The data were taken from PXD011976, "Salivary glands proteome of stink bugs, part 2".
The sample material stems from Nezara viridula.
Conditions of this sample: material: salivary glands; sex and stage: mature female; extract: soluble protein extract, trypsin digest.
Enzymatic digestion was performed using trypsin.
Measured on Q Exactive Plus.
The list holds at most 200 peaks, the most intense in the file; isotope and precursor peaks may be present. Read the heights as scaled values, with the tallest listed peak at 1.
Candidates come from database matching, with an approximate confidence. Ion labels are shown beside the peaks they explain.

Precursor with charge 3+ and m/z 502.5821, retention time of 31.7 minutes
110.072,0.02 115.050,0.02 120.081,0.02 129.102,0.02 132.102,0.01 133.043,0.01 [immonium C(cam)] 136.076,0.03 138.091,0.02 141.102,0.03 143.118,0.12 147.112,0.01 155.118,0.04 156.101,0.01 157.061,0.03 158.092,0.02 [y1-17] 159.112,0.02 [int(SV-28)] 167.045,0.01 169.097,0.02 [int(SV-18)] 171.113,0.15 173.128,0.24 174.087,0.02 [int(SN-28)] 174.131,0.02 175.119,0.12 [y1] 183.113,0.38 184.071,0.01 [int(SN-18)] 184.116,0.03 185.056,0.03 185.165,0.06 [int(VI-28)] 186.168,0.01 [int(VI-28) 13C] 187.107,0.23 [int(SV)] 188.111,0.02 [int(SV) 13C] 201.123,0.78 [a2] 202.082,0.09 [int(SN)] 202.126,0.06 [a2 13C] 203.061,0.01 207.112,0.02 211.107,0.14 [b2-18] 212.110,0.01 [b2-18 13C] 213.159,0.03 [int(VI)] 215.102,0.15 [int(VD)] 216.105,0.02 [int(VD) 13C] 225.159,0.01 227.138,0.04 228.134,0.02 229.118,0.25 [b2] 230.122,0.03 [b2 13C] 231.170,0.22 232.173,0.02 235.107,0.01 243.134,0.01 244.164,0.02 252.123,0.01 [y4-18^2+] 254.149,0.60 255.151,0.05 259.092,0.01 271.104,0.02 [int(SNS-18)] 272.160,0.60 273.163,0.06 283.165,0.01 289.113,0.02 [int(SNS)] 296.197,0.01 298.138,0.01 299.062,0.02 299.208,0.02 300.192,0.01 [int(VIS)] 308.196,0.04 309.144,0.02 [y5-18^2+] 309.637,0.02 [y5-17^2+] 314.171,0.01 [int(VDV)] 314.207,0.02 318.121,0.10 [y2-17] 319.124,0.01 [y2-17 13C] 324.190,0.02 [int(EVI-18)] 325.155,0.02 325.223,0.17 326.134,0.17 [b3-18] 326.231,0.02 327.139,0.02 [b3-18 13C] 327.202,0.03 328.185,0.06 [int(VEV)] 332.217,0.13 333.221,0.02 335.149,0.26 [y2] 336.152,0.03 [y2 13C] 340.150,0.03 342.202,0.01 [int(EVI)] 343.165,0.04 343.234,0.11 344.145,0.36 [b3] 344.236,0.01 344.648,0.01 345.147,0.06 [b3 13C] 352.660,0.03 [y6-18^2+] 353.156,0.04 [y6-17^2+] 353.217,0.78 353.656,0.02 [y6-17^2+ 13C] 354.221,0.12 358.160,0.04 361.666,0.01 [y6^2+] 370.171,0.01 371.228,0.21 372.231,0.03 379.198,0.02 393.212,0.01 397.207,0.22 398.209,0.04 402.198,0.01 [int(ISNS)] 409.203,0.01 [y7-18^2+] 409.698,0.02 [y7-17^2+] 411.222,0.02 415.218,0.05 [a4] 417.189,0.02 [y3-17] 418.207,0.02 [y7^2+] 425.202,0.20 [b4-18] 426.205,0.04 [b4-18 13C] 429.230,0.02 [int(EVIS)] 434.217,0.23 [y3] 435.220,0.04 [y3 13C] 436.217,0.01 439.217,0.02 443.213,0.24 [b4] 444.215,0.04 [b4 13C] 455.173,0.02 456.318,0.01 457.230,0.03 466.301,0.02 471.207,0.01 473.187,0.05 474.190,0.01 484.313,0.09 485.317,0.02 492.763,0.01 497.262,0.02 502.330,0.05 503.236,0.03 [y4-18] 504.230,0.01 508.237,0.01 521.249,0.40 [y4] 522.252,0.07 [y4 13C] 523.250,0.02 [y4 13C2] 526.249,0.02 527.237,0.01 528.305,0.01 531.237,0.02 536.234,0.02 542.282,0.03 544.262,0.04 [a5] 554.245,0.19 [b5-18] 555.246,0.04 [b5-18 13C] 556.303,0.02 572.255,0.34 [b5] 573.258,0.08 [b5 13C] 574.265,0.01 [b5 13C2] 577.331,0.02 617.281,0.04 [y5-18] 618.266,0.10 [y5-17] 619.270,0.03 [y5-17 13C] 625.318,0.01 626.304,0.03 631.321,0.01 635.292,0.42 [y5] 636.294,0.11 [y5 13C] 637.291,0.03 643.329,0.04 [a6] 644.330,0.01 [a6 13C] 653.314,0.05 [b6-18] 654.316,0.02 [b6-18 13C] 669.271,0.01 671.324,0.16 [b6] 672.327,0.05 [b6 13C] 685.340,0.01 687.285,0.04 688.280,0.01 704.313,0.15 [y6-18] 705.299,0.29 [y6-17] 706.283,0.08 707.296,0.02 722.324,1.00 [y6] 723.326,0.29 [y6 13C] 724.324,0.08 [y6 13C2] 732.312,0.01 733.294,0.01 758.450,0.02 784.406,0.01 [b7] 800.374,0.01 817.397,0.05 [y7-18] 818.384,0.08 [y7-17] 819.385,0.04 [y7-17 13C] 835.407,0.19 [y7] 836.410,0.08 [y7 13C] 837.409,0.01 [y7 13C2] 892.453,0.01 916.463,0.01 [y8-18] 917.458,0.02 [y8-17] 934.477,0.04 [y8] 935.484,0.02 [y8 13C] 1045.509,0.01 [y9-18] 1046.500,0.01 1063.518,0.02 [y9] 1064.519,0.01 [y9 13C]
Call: EVDVEVISNSVC[Carbamidomethyl]R (confident)
PTMs: carbamidomethylation on C12 | Elemental formula: C61H104N18O24S | Calculated monoisotopic mass: 1504.7192 Da | Precursor error: +3.5 ppm | Intensity explained: 60% | Backbone bonds with an ion: 11 of 12 | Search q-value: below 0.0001 | Precursor neutral mass: 1504.724 Da | Residues whose order the peaks leave open: E1-V2